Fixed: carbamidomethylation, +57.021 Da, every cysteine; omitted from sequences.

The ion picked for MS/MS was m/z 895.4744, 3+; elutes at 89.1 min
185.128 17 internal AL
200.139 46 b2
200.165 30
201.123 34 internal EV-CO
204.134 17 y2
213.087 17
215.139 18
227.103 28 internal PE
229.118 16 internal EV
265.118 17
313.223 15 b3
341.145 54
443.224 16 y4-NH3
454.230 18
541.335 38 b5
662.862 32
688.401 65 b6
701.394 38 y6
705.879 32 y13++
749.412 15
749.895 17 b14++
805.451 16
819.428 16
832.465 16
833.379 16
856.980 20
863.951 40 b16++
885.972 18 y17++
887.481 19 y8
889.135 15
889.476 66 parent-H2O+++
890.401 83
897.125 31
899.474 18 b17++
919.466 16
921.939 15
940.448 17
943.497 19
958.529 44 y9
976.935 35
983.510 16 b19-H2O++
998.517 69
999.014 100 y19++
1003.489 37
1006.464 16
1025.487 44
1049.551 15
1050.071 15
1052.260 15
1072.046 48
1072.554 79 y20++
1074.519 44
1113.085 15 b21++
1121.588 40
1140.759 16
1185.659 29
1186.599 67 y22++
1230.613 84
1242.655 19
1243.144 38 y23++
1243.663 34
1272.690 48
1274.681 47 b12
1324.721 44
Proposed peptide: KALEVFPEFAAAHSN(deam)LASVLQQQGK
Assignment confidence: probable
Also possible: KALEVFPEFAAAHSNLASVLQQQGK as its M+1 isotope - unlikely
Deamidation and a 13C precursor both add about 1 Da.
PTMs: deamidation on N15 | Chemical formula: C121H190N32O37 | Calculated mass: 2683.3970 Da | Error: +1.6 ppm | Share of listed intensity explained: 46% | Precursor neutral mass: 2683.401 Da

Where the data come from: Origin (species): Homo sapiens. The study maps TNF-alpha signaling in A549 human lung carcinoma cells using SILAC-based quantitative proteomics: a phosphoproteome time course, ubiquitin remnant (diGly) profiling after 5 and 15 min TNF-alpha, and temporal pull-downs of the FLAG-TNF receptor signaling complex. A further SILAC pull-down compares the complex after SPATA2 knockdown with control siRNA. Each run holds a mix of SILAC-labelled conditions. Recorded for this sample: strain: A549; material: cells; treatment: TNF-alpha; extract: FLAG-TNF receptor complex pull-down, in-gel digestion; method: SILAC labelling; fraction: 4. Digestion enzyme: trypsin. Peptides were fragmented with HCD.